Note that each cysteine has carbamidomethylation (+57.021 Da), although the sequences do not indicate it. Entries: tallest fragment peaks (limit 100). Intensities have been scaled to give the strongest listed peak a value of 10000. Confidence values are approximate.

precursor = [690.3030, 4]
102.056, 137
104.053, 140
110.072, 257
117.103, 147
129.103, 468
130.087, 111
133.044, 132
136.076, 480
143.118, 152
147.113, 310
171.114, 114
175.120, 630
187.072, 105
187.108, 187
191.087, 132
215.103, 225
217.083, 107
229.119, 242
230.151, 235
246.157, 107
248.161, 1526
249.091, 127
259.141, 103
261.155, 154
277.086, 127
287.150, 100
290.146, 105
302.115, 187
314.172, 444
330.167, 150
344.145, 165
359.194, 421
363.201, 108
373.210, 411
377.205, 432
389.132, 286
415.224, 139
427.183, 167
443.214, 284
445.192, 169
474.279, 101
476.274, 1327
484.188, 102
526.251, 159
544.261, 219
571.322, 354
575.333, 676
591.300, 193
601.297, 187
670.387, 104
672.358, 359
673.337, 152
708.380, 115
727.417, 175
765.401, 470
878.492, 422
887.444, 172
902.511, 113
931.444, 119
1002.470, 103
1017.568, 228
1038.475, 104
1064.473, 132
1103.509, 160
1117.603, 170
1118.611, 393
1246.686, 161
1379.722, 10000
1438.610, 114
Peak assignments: 102.056 immonium E | 110.072 immonium H | 129.103 y1-H2O | 130.087 y1-NH3 | 133.044 immonium C(cam) | 136.076 immonium Y | 147.113 y1 | 187.108 y3++ | 229.119 b4++ | 373.210 y3 | 1438.610 b13
Sequence: KPACGACPIAHDCPSYGEGELDPEK (toss-up, 60%)

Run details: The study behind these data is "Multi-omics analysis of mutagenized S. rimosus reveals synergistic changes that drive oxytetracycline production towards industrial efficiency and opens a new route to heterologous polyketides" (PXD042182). Sample origin: Streptomyces rimosus subsp. rimosus. Recorded for this sample: material: cells. The proteins were cleaved with trypsin. Measurements were performed with Q Exactive HF as the instrument. Processing: isotope clusters collapsed and converted to charge 1; other peaks left as measured.